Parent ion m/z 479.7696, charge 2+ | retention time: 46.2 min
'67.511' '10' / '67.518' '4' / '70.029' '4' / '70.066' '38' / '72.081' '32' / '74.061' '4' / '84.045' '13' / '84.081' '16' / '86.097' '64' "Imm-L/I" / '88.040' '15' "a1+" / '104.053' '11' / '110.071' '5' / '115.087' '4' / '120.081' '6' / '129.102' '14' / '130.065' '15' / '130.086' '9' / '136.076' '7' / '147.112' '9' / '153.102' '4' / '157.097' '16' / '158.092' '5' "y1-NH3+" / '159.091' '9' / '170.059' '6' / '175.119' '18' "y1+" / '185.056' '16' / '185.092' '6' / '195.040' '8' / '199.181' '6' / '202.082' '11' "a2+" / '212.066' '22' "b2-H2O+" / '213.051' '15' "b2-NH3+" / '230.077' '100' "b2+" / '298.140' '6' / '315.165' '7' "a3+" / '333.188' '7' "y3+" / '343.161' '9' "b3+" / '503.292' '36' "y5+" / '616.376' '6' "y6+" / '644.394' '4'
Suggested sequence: DNLIGISAR (almost certain)
Molecular formula: C40H71N13O14 | Monoisotopic mass: 957.5243 Da | Bonds covered: 5 of 8 | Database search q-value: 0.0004 | Species: Priestia megaterium | Neutral mass: 957.525 Da

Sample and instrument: The material is from Priestia megaterium NBRC 15308 = ATCC 14581. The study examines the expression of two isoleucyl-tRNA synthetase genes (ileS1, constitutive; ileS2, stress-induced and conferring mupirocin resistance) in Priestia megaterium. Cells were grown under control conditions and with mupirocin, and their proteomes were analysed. Conditions of this sample: strain: NBRC 15308 (ATCC 14581). Digestion of the proteins employed trypsin. MS used: Q Exactive.